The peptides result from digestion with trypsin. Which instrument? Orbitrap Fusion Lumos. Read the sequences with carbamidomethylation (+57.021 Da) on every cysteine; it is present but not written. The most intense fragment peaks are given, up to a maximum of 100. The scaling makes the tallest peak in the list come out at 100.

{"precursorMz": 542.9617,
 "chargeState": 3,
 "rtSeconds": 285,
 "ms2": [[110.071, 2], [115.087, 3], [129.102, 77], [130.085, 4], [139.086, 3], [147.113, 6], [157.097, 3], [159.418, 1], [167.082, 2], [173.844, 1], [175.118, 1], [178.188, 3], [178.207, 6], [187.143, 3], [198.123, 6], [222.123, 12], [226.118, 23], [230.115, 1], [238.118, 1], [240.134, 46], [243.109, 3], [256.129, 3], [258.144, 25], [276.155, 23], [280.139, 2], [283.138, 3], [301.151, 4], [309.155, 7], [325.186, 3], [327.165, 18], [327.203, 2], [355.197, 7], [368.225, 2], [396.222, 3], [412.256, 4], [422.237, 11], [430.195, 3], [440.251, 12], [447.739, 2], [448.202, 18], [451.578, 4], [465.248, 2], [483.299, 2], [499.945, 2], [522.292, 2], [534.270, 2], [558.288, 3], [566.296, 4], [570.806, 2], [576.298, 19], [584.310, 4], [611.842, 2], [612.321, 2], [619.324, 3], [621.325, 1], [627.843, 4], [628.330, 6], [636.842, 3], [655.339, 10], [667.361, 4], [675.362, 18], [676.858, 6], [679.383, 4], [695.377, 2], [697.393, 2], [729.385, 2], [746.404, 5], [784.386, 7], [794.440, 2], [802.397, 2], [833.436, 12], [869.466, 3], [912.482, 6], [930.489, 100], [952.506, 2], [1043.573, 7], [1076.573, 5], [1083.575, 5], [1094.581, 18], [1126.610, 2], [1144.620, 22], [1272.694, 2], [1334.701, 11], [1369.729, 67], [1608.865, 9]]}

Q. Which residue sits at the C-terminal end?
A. Lysine, written K.

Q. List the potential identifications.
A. EKPQTLPSAVKGDEK
Posterior probability: 99%

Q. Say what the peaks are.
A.
ion	m/z
y1-H2O	129.10
y1-NH3	130.09
y1	147.11
int PQ-CO	198.12
int PQ	226.12
int QT	230.12
int PSA-H2O	238.12
b2-H2O	240.13
int PSA	256.13
b2	258.14
y2	276.16
y5-NH3^2	280.14
int KGD	301.15
int PQT-H2O	309.16
int PQT	327.17
a3	327.20
b3	355.20
y4-H2O	430.20
int PQTL	440.25
y4	448.20
b4-H2O	465.25
y14^3	499.95
y10^2	522.29
y5-H2O	558.29
b5-H2O	566.30
y5	576.30
y12-H2O^2	627.84
y12-NH3^2	628.33
y12^2	636.84
b13-H2O^2	667.36
y6	675.36
y13-NH3^2	676.86
b6-H2O	679.38
b6	697.39
y7	746.40
b7	794.44
y8	833.44
y9-H2O	912.48
y9	930.49
b9	952.51
y10	1043.57
y11-H2O	1126.61
y11	1144.62
b13-NH3	1334.70
y13	1369.73